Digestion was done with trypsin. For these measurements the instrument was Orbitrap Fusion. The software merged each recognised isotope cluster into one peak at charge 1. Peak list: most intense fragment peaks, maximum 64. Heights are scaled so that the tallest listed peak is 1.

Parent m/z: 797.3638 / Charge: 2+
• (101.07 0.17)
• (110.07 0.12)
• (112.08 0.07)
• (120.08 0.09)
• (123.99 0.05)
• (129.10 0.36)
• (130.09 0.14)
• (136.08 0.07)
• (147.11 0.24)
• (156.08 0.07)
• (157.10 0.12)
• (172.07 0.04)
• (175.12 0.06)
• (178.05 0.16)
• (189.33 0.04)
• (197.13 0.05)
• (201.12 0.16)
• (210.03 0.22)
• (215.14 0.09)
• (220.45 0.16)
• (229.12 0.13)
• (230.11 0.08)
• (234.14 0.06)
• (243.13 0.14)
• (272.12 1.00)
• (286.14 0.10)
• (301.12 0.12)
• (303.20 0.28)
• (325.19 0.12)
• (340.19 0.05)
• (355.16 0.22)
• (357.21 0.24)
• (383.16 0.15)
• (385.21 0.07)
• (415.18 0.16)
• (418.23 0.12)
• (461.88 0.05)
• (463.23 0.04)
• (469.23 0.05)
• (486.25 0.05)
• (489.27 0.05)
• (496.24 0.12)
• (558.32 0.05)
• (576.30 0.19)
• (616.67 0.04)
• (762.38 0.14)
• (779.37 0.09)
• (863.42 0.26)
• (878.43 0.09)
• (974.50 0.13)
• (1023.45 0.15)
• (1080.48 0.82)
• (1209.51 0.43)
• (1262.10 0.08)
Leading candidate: VGDLEGC(+57.02)TWSADGVK
Probability correct: 0.99
Modifications: carbamidomethylation on C7 | Molecular formula: C67H104N18O25S | Share of listed intensity explained: 66% | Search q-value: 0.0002 | Measured neutral mass: 1592.713 Da
Peak assignments: 129.10 a2, 130.09 y1-NH3, 147.11 y1, 157.10 b2, 201.12 int. DL-CO, 215.14 int. LE-CO, 229.12 int. DL, 243.13 int. LE, 272.12 b3, 286.14 int. GDL, 303.20 y3, 357.21 a4, 385.21 b4, 415.18 int. GDLE, 418.23 y4, 489.27 y5, 496.24 b5-H2O, 576.30 y6, 762.38 y7, 863.42 y8, 1023.45 y9, 1080.48 y10, 1209.51 y11